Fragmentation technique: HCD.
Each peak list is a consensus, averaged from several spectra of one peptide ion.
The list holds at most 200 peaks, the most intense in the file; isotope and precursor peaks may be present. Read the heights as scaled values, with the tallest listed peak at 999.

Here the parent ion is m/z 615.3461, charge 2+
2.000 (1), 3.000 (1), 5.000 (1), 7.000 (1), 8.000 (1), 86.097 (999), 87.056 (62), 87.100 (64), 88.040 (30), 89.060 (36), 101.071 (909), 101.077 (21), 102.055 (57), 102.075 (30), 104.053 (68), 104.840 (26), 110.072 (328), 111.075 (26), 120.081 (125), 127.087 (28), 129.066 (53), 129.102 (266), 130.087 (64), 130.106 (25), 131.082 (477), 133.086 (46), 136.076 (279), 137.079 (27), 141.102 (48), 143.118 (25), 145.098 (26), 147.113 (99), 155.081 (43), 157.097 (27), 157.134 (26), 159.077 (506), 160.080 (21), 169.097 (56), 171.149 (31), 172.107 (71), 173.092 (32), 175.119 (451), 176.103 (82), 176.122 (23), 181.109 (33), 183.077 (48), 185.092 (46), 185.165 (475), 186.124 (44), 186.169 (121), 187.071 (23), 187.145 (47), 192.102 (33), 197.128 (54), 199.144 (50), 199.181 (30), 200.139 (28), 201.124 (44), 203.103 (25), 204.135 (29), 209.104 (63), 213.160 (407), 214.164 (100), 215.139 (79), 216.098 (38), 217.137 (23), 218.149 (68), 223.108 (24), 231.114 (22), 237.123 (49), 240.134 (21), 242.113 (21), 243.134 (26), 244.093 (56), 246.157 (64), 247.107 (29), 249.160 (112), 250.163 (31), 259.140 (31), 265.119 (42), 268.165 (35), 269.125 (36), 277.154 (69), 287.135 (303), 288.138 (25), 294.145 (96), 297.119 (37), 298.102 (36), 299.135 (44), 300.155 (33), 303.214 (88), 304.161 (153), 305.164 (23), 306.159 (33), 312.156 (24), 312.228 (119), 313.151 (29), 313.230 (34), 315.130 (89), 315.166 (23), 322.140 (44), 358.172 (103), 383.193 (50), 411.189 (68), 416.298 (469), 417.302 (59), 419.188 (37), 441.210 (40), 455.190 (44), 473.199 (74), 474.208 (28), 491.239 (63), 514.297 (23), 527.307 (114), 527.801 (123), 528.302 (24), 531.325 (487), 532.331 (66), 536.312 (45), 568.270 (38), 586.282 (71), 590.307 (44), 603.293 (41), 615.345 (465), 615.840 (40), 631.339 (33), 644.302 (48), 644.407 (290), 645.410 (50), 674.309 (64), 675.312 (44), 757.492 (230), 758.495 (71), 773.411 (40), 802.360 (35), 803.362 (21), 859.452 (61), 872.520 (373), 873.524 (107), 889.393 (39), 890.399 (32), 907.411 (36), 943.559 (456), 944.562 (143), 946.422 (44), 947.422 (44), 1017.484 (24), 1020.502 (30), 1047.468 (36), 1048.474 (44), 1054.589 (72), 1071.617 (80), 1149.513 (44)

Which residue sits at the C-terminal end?
Residue: arginine (R).

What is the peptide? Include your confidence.
SAQADLLN(deam)LKR
Conf.: 99%

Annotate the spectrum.
86.097,imm(L/I)
87.100,imm(L/I) M+1
88.040,imm(D)
101.071,imm(Q)
102.075,imm(Q) M+1
131.082,a2
159.077,b2
160.080,b2 M+1
175.119,y1
176.122,y1 M+1
187.071,int(AD)
259.140,a3
269.125,b3-H2O
287.135,b3
288.138,b3 M+1
300.155,int(ADL)
303.214,y2
315.130,int(QAD)
358.172,b4
416.298,y3
417.302,y3 M+1
455.190,b5-H2O
473.199,b5
474.208,b5 M+1
514.297,y4-NH3
527.307,y9-H2O^2
527.801,y9-NH3^2
528.302,y9-NH3^2 M+1
531.325,y4
532.331,y4 M+1
536.312,y9^2
568.270,b6-H2O
586.282,b6
615.345,precursor^2
615.840,precursor^2 M+1
644.407,y5
645.410,y5 M+1
757.492,y6
758.495,y6 M+1
872.520,y7
873.524,y7 M+1
943.559,y8
944.562,y8 M+1
1054.589,y9-NH3
1071.617,y9